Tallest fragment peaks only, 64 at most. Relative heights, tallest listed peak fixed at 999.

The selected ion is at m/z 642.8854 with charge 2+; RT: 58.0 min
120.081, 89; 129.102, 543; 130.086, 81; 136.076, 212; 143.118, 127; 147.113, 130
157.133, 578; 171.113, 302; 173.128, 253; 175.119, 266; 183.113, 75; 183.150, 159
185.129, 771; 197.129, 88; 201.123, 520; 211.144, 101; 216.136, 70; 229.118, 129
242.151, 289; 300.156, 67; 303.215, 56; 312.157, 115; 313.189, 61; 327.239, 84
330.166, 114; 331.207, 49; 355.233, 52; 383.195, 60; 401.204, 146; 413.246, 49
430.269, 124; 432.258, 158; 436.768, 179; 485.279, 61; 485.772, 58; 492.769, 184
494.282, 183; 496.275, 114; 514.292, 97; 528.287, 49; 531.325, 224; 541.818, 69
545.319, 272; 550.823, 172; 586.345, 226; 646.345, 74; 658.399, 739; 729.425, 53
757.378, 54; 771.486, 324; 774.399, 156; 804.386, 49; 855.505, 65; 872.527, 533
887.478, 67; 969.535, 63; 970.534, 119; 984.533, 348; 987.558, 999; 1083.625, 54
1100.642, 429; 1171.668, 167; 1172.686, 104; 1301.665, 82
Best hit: LAIDTIINQKR - low, 50% or IAIDTIINQKR - low, 50%
Leucine and isoleucine cannot be told apart here.
Precursor neutral mass: 1283.756 Da
Peaks accounted for, taking the likeliest candidate:
- y8, 987.558
- b2, 185.129
- y5, 658.399
- a2, 157.133
- y7, 872.527
- internal ID-CO, 201.123
- y9, 1100.642
- y6, 771.486
- y4, 545.319
- y1, 175.119
- y10++, 586.345
- y8++, 494.282
- y7++, 436.768
- y9++, 550.823
- y10, 1171.668
- internal AIDT, 401.204
- internal ID, 229.118
- y8-NH3, 970.534
- internal IDT-H2O, 312.157
- internal IDT, 330.166
- b5-H2O, 496.275
- b5, 514.292
- y9-H2O++, 541.818
- internal AID, 300.156
- y7-NH3, 855.505
- y8-H2O, 969.535
- y8-H2O++, 485.279
- y8-NH3++, 485.772
- y2, 303.215
- y9-NH3, 1083.625
- y4-NH3, 528.287

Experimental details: Digestion protease: trypsin. What were the spectra measured on? Q Exactive HF.